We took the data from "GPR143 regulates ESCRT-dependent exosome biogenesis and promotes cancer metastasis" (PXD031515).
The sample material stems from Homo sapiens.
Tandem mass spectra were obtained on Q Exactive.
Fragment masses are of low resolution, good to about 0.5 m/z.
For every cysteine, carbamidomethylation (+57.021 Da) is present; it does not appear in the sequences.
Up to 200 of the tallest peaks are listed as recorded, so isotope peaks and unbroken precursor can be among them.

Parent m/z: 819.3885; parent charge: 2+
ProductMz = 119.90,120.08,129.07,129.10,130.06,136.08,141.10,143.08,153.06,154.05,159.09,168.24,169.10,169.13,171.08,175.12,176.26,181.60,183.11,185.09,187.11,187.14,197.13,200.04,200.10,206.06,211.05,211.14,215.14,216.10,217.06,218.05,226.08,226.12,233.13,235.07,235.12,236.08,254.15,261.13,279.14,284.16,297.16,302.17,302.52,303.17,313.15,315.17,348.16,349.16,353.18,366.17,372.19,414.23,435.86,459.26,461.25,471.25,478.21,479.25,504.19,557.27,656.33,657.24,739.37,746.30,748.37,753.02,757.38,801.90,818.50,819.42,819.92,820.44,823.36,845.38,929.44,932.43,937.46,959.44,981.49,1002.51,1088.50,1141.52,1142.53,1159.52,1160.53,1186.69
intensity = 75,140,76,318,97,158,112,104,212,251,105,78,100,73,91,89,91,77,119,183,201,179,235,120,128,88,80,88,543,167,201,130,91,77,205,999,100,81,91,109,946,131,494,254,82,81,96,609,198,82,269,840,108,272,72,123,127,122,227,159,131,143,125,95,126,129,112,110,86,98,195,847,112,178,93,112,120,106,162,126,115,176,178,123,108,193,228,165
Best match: unidentified
Observed mass: 1636.762 Da